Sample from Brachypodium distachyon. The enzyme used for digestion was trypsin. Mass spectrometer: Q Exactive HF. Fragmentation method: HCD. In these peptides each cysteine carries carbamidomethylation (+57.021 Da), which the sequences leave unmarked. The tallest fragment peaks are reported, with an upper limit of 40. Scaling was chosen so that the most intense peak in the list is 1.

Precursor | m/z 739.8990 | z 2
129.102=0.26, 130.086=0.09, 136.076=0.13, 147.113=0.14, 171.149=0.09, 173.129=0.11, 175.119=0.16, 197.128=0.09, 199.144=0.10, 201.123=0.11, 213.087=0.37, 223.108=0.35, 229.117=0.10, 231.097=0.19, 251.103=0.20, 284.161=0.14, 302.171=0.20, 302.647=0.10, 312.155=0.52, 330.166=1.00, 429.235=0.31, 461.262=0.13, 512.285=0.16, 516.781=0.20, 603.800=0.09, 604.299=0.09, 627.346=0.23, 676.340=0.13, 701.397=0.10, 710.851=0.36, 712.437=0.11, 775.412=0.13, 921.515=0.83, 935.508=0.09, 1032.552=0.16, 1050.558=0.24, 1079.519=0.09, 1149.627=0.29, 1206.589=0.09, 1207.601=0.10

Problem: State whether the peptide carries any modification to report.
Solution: Yes, it carries acetylation on the N-terminus.

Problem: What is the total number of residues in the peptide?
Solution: The peptide has 13 residues.

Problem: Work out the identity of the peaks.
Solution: 147.11 (y1 +K) | 512.29 (y4 +HEV) | 921.52 (y8) | 461.26 (y8++) | 1050.56 (y9 +E) | 1149.63 (y10 +V) | 231.10 (b2 +[+42.0106]-ST) | 330.17 (b3 +V) | 429.24 (b4 +V) | 129.10 (y1-H2O) | 130.09 (y1-NH3) | 1032.55 (y9-H2O) | 516.78 (y9-H2O++) | 213.09 (b2-H2O) | 312.16 (b3-H2O) | 302.17 (a3) | 171.15 (int VV-CO) | 173.13 (int TV-CO) | 199.14 (int VV) | 201.12 (int TV) | 229.12 (int VE) | 676.34 (int PALQHE)

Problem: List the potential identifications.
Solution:
#1 [+42.0106]-STVVEPALQHEVK (very high)

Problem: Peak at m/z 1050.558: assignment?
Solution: Ion y9 is the peak at m/z 1050.558: the last 9 residues (EPALQHEVK), charge 1+.

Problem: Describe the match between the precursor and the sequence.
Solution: Calculation gives m/z 739.8961, hence an error of +3.9 ppm.